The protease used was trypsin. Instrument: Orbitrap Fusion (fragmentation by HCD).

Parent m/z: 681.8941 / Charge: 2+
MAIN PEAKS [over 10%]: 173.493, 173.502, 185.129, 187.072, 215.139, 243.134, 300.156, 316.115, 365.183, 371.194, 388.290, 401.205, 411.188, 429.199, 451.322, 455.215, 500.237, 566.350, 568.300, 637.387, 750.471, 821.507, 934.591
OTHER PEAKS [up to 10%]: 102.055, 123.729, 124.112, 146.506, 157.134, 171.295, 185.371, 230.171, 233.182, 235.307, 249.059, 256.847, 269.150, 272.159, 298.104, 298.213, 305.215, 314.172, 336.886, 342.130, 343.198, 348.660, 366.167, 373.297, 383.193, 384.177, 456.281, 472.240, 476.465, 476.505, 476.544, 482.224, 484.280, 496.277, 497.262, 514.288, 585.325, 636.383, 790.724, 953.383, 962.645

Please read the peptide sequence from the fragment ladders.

For the precursor at m/z 681.8941 in charge state 2+, the neutral mass is 1361.774 Da.

y ions read from the C-terminal end; the starting point is water plus a proton (19.018):
y1 451.322: +432.304 = K(+304.21)
y2 566.350: +115.028 = D
y3 637.387: +71.037 = A
y4 750.471: +113.084 = L/I
y5 821.507: +71.036 = A
y6 934.591: +113.084 = L/I
How far from the last y ion to MH+? 428.19 = an unresolved gap

The b series is read from the N-terminus and starts from a proton (1.007):
b2 243.134: +242.127 = a gap that may be E + L/I (this step gives no order)
b3 300.156: +57.022 = G
b4 429.199: +129.043 = E

These steps get as far as [242.127]GELALADK[+304.2071], leaving the gaps open. Read L as L or I.

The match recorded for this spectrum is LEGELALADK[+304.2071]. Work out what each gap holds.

242.127 Da is LE, whose residues add up to 242.127.
Its calculated mass is 1361.773 Da, and the precursor gives 1361.774.

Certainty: 99%
Annotated peaks: 102.055 [immonium E], 157.134 [LA-CO internal], 185.129 [LA internal], 187.072 [EG internal], 215.139 [a(2)], 243.134 [b(2)], 272.159 [a(3)], 298.104 [EGE-H2O internal], 298.213 [LAL internal], 300.156 [b(3)], 305.215 [whole tag], 314.172 [ELA internal], 316.115 [EGE internal], 371.194 [GELA internal], 401.205 [a(4)], 411.188 [b(4)-H2O], 429.199 [b(4)], 451.322 [y(1)], 566.350 [y(2)], 637.387 [y(3)], 750.471 [y(4)], 821.507 [y(5)], 934.591 [y(6)]